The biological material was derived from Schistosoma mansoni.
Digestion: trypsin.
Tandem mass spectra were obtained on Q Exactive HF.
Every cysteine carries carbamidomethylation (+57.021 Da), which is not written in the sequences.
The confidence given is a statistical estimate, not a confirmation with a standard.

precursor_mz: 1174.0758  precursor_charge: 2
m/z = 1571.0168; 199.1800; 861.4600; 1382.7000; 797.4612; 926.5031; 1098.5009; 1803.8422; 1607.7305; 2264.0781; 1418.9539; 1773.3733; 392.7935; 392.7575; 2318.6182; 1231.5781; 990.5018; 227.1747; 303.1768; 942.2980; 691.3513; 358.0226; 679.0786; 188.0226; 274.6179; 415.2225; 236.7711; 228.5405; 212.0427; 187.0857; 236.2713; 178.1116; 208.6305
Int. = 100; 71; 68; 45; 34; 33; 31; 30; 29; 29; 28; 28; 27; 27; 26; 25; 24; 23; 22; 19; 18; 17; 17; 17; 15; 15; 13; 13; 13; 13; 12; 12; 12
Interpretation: LIESTDELDNNLEGIM[+15.9949]QLQR
Certainty: 0.90
Alternative assignments: none found
Theoretical neutral mass: 2346.1373 Da
Matched intensity: 41%
Bonds covered: 6 of 19
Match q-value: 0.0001
Species: Schistosoma mansoni
Peak annotations: a2 199.1800; b2 227.1747; y2 303.1768; y5 691.3513; y7-CH4SO 797.4612; y7 861.4600; y8-CH4SO 926.5031; y8 990.5018; y12-CH4SO 1382.7000; b16 1803.8422